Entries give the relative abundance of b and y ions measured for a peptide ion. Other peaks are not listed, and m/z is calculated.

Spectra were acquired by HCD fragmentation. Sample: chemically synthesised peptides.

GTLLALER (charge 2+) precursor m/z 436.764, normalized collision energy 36
488.283 100 [y4]
601.367 74 [y5]
175.119 35 [y1]
417.246 22 [y3]
714.451 22 [y6]
304.162 8 [y2]
159.076 7 [b2]
272.160 3 [b3]

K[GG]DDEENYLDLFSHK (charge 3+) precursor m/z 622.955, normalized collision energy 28
746.383 100 [y6]
845.327 61 [b6]
859.467 45 [y7]
1008.391 42 [b7]
518.272 25 [y4]
631.356 24 [y5]
731.284 14 [b5]
371.204 13 [y3]
147.113 11 [y1]
373.695 9 [y6^2]
430.237 9 [y7^2]
504.699 8 [b7^2]
423.167 7 [b6^2]
602.242 7 [b4]
812.860 7 [y13^2]
1022.531 7 [y8]
1236.501 7 [b9]
284.172 6 [y2]
316.182 6 [y5^2]
755.346 6 [y12^2]
511.769 5 [y8^2]
358.172 4 [b2]
568.790 3 [y9^2]
618.754 3 [b9^2]

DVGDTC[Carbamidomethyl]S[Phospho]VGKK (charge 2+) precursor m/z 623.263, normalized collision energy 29
1031.423 100 [y9]
516.215 80 [y9^2]
215.103 76 [b2]
565.749 40 [y10^2]
859.374 29 [y7]
147.113 25 [y1]
332.229 25 [y3]
272.124 14 [b3]
387.151 14 [b4]
488.199 14 [b5]
431.298 13 [y4]
487.704 13 [y8^2]
974.401 13 [y8]
598.296 9 [y5]
758.327 8 [y6]
430.191 7 [y7^2]
275.208 6 [y2]

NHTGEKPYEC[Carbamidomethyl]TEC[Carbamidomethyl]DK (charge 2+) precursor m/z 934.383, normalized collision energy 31
252.109 100 [b2]
1201.450 96 [y9]
1515.609 41 [y12]
1616.657 32 [y13]
422.170 30 [y3]
667.316 29 [b6]
539.221 26 [b5]
808.832 25 [y13^2]
353.157 24 [b3]
877.361 23 [y14^2]
1329.545 19 [y10]
861.330 17 [b14^2]
812.291 16 [y6]
941.334 12 [y7]
262.140 11 [y2]
652.261 10 [y5]
551.213 8 [y4]
1056.474 8 [b9]
1104.397 7 [y8]
1446.595 7 [b12]
147.113 6 [y1]
410.178 5 [b4]
1458.588 5 [y11]
803.817 3 [b13^2]
927.432 3 [b8]

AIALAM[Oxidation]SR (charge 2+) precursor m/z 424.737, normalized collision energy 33
664.345 100 [y6]
185.128 75 [b2]
175.119 60 [y1]
480.223 55 [y4]
593.308 35 [y5]
256.166 29 [b3]
587.322 29 [b6]
409.186 9 [y3]
262.151 7 [y2]
297.157 7 [y5^2]